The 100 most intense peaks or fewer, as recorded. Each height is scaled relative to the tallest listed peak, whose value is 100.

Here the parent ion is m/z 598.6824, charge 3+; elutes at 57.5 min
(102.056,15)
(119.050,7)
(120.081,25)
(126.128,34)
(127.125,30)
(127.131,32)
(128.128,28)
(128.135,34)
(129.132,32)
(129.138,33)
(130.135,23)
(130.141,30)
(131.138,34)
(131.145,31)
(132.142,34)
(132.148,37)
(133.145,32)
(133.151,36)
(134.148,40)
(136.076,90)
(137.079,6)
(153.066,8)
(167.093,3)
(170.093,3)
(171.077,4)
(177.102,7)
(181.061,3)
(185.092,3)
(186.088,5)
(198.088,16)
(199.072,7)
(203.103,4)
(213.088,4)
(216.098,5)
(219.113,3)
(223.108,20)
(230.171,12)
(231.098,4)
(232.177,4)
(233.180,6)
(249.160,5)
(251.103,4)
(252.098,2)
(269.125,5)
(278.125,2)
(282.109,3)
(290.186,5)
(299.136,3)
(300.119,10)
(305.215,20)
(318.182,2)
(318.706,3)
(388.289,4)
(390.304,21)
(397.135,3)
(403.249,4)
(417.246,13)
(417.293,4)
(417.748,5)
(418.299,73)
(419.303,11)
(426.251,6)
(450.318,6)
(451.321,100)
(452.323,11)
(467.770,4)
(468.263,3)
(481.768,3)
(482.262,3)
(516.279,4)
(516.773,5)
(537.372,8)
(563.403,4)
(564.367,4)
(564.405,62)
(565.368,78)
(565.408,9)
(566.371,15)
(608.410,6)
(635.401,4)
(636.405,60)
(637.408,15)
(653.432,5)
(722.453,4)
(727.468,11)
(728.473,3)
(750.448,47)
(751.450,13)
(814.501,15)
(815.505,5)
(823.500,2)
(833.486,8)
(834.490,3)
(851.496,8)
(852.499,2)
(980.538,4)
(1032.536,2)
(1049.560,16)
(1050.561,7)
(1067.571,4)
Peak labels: 102.056 (imm. E), 120.081 (imm. F), 126.128 (tag reporter), 127.125 (tag reporter), 127.131 (tag reporter), 128.128 (tag reporter), 128.135 (tag reporter), 129.132 (tag reporter), 129.138 (tag reporter), 130.135 (tag reporter), 130.141 (tag reporter), 131.138 (tag reporter), 131.145 (tag reporter), 132.142 (tag reporter), 132.148 (tag reporter), 133.145 (tag reporter), 133.151 (tag reporter), 134.148 (tag reporter), 136.076 (imm. Y), 137.079 (imm. Y M+1), 186.088 (int. AN), 198.088 (int. NT-H2O), 203.103 (int. TE-CO), 213.088 (int. TE-H2O), 216.098 (int. NT), 219.113 (int. FA), 223.108 (int. SY-CO), 231.098 (int. TE), 251.103 (int. SY), 305.215 (whole tag), 390.304 (a1), 418.299 (b1), 419.303 (b1 M+1), 451.321 (y1), 452.323 (y1 M+1), 537.372 (a2), 564.405 (y2), 565.368 (b2), 565.408 (y2 M+1), 566.371 (b2 M+1), 608.410 (a3), 636.405 (b3), 637.408 (b3 M+1), 722.453 (a4), 727.468 (y3), 728.473 (y3 M+1), 750.448 (b4), 751.450 (b4 M+1), 814.501 (y4), 815.505 (y4 M+1), 823.500 (a5), 833.486 (b5-H2O), 834.490 (b5-H2O M+1), 851.496 (b5), 852.499 (b5 M+1), 980.538 (b6), 1049.560 (b7-H2O), 1050.561 (b7-H2O M+1), 1067.571 (b7)
Match: [TMTpro]-IFANTESYLK[TMTpro] (0.99)
Precursor error: +1.9 ppm
Share of listed intensity explained: 87%
Backbone bonds with an ion: 9 of 9
Species: Homo sapiens
Precursor neutral mass: 1793.025 Da
Order not fixed by the main ion series: none

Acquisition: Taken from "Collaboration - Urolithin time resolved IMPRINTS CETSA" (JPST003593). The biological source of the sample is Homo sapiens. The proteins underwent trypsin digestion. Data were collected with HCD fragmentation on Q Exactive.